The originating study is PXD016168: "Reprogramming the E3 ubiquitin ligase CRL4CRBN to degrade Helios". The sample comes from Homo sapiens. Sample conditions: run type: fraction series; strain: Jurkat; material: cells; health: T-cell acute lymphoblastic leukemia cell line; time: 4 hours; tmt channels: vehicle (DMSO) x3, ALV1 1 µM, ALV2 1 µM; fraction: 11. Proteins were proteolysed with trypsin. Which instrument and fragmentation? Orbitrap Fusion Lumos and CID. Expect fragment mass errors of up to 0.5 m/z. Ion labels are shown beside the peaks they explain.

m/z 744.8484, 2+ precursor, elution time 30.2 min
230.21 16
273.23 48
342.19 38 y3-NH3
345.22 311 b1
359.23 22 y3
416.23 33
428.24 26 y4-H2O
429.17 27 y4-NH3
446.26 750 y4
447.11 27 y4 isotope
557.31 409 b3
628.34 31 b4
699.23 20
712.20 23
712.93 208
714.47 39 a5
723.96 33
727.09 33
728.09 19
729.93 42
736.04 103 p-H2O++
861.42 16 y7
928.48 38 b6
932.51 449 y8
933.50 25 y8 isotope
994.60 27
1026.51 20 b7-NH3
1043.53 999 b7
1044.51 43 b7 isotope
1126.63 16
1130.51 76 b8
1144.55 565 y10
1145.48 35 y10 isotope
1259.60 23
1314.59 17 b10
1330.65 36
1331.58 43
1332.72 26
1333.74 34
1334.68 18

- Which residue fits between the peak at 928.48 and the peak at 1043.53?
  The gap amounts to 115.05; the matching residue is aspartate (D) at residue mass 115.03.

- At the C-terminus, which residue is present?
  Arginine [R].

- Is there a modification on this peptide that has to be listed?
  Yes, the peptide carries a TMT 6/10/11-plex tag on the N-terminus.

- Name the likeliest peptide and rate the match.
  [TMT6plex]-DPDANWDSPSR (very high)

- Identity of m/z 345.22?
  The peak at m/z 345.22 is the ion b1, which here means the first residue (D), charge 1+.

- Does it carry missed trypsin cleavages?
  There are none.

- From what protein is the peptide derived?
  AF4/FMR2 family member 4 (AFF4, Q9UHB7), residues 215 to 225.